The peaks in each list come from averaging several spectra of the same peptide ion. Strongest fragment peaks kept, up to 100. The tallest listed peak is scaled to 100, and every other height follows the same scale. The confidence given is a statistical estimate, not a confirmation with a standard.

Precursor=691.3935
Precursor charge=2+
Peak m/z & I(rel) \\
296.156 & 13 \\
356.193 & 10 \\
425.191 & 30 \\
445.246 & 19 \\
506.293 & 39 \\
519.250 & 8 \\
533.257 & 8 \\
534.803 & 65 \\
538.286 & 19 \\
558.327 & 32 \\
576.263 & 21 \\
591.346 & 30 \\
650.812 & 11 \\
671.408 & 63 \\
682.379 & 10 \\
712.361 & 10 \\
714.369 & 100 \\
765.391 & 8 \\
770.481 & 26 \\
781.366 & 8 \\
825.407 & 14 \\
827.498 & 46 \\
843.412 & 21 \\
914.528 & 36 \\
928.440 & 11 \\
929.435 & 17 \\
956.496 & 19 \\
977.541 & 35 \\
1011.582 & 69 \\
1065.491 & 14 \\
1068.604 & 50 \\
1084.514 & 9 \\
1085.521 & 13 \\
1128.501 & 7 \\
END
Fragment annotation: y4 = 445.246 | y5 +I = 558.327 | y6 +L = 671.408 | y7 +V = 770.481 | y8 +G = 827.498 | y9 +S = 914.528 | y10 +P = 1011.582 | y10++ = 506.293 | y11 +G = 1068.604 | y11++ = 534.803 | y12++ +L = 591.346 | b3-H2O = 296.156 | prec-H2O++ = 682.379
Hits: {"EALGPSGVLINVGR": "99%"}
Calculated monoisotopic mass: 1380.7725 Da
Bonds covered: 9 of 13

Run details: Species: Zea mays. The experiment used CID for fragmentation.